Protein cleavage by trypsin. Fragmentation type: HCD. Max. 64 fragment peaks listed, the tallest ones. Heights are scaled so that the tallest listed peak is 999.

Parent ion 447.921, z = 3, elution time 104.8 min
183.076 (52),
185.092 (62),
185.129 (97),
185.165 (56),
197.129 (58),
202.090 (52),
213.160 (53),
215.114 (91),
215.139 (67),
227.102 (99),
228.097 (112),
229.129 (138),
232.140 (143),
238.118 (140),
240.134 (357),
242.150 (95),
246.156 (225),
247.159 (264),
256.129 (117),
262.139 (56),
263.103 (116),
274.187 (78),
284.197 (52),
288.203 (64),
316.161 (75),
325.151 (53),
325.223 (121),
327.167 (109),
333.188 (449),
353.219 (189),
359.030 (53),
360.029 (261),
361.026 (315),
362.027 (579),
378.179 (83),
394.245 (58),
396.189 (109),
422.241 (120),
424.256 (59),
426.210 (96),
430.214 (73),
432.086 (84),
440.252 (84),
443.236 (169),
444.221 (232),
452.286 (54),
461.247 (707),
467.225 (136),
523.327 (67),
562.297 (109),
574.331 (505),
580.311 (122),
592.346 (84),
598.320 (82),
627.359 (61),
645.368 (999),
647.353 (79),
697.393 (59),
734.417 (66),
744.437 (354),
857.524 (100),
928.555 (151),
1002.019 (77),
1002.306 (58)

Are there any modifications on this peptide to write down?
Modifications to report: none.

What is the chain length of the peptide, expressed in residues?
14 residues long.

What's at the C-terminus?
R (arginine).

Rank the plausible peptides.
ASSPAALVALQTGR
How sure: firm
Could also be: none

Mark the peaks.
- 232.140: y_2
- 333.188: y_3
- 461.247: y_4
- 574.331: y_5
- 645.368: y_6
- 744.437: y_7
- 857.524: y_8
- 928.555: y_9
- 592.346: y_12^2
- 598.320: b_7
- 697.393: b_8
- 215.114: y_2-17
- 316.161: y_3-17
- 443.236: y_4-18
- 444.221: y_4-17
- 627.359: y_6-18
- 228.097: b_3-18
- 325.151: b_4-18
- 396.189: b_5-18
- 467.225: b_6-18
- 580.311: b_7-18
- 185.092: internal SP
- 185.129: internal AL
- 185.165: internal LV-28
- 213.160: internal LV
- 238.118: internal SPA-18
- 240.134: internal PAA
- 242.150: internal LQ
- 256.129: internal SPA
- 284.197: internal ALV
- 327.167: internal SPAA
- 353.219: internal PAAL
- 452.286: internal PAALV
- 523.327: internal PAALVA

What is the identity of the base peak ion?
Peak m/z 645.368 -> y_6: the last 6 residues (ALQTGR), charge 1+.